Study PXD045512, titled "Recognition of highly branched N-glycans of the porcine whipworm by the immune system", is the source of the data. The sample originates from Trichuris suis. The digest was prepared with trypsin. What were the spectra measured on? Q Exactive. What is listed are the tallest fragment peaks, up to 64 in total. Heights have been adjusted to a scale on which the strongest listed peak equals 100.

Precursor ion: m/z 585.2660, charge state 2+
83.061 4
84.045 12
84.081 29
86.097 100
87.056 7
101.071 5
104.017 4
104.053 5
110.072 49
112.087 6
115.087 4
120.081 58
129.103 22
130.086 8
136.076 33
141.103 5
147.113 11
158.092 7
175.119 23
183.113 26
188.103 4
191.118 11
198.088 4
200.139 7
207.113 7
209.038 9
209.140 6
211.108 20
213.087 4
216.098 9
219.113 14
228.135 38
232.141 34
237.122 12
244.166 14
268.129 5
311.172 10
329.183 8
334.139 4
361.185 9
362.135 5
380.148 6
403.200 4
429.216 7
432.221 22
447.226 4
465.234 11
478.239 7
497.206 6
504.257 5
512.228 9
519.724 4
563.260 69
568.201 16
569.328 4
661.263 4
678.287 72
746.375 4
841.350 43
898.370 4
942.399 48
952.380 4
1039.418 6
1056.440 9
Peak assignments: 175.119 = y1 +R | 232.141 = y2 +G | 361.185 = y3 +E | 432.221 = y4 +A | 563.260 = y5 +M | 678.287 = y6 +D | 841.350 = y7 +Y | 942.399 = y8 +T | 1056.440 = y9 +N | 228.135 = b2 +LN | 329.183 = b3 +T | 158.092 = y1-17 | 661.263 = y6-17 | 1039.418 = y9-17 | 519.724 = y9-18^2+ | 211.108 = b2-17 | 311.172 = b3-18 | 200.139 = a2 | 188.103 = int(NT-28) | 198.088 = int(NT-18) | 216.098 = int(NT) | 362.135 = int(TYD-18) | 380.148 = int(TYD) | 84.045 = immonium E-18 | 86.097 = immonium L/I | 87.056 = immonium N | 104.053 = immonium M | 112.087 = immonium R-17 | 136.076 = immonium Y
Ranked matches:
1) LNTYDMAEGR | confident
Molecular formula: C48H76N14O18S | Monoisotopic mass: 1168.5183 Da | Mass error: -0.7 ppm | Protein's organism: Trichuris suis | Measured neutral mass: 1168.517 Da | Order not shown by the fragments: none